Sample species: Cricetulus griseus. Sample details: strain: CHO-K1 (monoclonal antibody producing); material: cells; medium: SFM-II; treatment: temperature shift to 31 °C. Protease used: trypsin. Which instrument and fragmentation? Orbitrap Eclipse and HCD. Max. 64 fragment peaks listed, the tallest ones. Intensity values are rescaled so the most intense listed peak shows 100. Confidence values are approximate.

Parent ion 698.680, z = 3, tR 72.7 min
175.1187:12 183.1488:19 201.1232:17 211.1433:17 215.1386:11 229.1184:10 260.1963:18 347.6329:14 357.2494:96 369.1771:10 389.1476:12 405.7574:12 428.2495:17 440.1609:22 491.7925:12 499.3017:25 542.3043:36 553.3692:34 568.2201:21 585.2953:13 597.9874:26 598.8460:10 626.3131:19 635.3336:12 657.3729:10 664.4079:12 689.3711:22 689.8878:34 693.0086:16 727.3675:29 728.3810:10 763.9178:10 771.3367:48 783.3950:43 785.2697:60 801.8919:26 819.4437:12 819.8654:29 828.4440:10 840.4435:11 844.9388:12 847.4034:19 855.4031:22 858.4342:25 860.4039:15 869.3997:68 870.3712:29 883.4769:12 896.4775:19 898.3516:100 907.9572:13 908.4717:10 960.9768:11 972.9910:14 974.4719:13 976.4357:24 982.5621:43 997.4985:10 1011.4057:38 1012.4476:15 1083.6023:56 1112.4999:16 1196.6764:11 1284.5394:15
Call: [Acetyl]-MEHQC[Carbamidomethyl]GLITGDKEPVPLK
Confidence in the match: firm, 99%
Chemical formula: C90H148N24O29S2 | Theoretical neutral mass: 2093.0285 Da | Intensity explained: 58% | Cleavages seen: 13 of 17 | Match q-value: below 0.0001
Interpreted peaks: b7 898.3516, y3 357.2494, b15^2+ 869.3997, b6 785.2697, y10 1083.6023, b13^2+ 771.3367, y9 982.5621, y10^2+ 542.3043, y5 553.3692, b14^2+ 819.8654, y16^3+ 597.9874, b3 440.1609, b4 568.2201, internal PL-CO 183.1488, y16^2+ 896.4775, y2 260.1963, internal PL 211.1433, b9 1112.4999, precursor-NH3^3+ 693.0086, b11 1284.5394, b15-H2O^2+ 860.4039, b17^2+ 974.4719, y7^2+ 405.7574, y6-H2O 664.4079, y15-NH3^2+ 819.4437, internal IT 215.1386, y11 1196.6764, y14^2+ 763.9178, y11^2+ 598.8460